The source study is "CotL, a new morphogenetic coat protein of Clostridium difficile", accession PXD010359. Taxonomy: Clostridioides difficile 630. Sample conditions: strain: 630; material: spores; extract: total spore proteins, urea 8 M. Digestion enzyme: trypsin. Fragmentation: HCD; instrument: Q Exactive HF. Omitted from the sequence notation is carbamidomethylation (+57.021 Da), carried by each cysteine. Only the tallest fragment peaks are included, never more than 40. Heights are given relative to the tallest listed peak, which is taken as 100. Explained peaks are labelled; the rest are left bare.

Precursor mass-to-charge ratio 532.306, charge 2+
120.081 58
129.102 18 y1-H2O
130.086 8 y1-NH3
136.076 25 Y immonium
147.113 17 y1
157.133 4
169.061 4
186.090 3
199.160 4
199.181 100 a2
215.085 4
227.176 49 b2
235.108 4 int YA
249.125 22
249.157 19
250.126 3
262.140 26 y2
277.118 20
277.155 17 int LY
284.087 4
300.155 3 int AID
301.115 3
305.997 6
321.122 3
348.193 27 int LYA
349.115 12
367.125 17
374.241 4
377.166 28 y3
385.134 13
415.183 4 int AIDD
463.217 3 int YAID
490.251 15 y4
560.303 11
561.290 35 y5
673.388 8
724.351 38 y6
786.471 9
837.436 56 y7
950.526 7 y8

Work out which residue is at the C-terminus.
Lysine, written K.

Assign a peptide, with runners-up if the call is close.
LILYAIDDK
Assignment confidence: secure, 99%
Alternatives: none found